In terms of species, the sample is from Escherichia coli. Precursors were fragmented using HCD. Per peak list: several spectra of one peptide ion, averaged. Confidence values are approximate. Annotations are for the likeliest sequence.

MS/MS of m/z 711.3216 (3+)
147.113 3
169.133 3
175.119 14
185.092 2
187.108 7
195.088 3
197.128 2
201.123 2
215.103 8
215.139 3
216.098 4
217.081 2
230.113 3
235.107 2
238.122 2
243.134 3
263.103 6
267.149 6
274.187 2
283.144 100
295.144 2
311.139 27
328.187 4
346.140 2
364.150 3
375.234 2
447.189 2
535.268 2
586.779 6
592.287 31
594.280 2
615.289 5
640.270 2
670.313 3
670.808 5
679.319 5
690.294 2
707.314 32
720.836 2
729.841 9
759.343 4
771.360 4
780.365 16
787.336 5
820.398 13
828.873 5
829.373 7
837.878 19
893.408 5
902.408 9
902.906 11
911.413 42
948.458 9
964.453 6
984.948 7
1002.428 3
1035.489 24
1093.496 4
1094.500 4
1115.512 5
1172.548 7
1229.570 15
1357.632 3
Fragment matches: 175.119 [y1 +R], 274.187 [y2 +V], 375.234 [y3 +T], 535.268 [y4 +C(cam)], 592.287 [y5 +G], 707.314 [y6 +N(deam)], 820.398 [y7 +I], 948.458 [y8 +Q], 1035.489 [y9 +S], 1172.548 [y10 +H], 586.779 [y10 2+], 1229.570 [y11 +G], 615.289 [y11 2+], 1357.632 [y12 +Q], 679.319 [y12 2+], 729.841 [y13 2+ +T], 780.365 [y14 2+ +T], 837.878 [y15 2+ +D], 911.413 [y16 2+ +F], 984.948 [y17 2+ +F], 311.139 [b2 +YF], 690.294 [y6-NH3], 670.313 [y12-H2O 2+], 670.808 [y12-NH3 2+], 720.836 [y13-H2O 2+], 771.360 [y14-H2O 2+], 828.873 [y15-H2O 2+], 829.373 [y15-NH3 2+], 902.408 [y16-H2O 2+], 902.906 [y16-NH3 2+], 283.144 [a2], 195.088 [int GH], 201.123 [int TV], 216.098 [int SQ], 217.081 [int DT], 230.113 [int TQ], 235.107 [int FD-CO], 263.103 [int FD], 267.149 [int FF-CO], 295.144 [int FF], 346.140 [int FDT-H2O], 364.150 [int FDT]
Possible identities:
- YFFDTTQGHSQIN(deam)GC(cam)TVR 0.99
PTMs: deamidation on N13 and carbamidomethylation on C15 | Molecular formula: C92H134N26O31S | Monoisotopic mass: 2130.9429 Da | Matched intensity: 85% | Cleavages seen: 17 of 17 | Protein match: Tryptophanase (tnaA, P0A853) | Position in protein: 134-151 | Protein's organism: Escherichia coli | Order not shown by the fragments: none